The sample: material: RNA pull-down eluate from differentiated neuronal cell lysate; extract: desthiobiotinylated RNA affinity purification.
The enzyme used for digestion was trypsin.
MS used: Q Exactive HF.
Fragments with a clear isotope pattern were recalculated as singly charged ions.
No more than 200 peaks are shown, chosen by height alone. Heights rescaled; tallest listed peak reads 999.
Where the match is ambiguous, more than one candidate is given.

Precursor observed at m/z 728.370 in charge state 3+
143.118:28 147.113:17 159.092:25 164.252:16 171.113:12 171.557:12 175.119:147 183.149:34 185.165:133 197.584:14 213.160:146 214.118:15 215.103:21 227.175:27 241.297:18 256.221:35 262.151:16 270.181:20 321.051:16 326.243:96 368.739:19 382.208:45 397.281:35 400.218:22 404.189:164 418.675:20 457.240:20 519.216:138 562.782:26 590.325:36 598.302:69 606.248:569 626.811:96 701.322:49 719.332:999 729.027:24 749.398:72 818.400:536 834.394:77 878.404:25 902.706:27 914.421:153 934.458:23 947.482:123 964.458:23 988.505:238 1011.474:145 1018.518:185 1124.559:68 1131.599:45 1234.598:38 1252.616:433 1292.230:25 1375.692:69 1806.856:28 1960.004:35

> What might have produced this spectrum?
GAGTLGGPSTDPLAGLVLSDNDR
Est. probability: 99%

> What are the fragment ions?
| m/z | ion |
|---|---|
| 719.332 | y6 |
| 606.248 | y5 |
| 818.400 | y7 |
| 1252.616 | b15 |
| 988.505 | y9 |
| 404.189 | y3 |
| 914.421 | b11 |
| 175.119 | y1 |
| 213.160 | internal-LV |
| 1011.474 | b12 |
| 519.216 | y4 |
| 185.165 | internal-LV-CO |
| 326.243 | internal-LVL |
| 1124.559 | b13 |
| 701.322 | y6-H2O |
| 382.208 | b5-H2O |
| 1234.598 | b15-H2O |
| 143.118 | internal-LG-CO |
| 400.218 | b5 |
| 457.240 | b6 |
| 270.181 | internal-GLV |
| 171.113 | internal-LG |

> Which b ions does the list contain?
b5, b6, b11, b12, b13 and b15.

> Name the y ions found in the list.
y1, y3, y4, y5, y6, y7 and y9.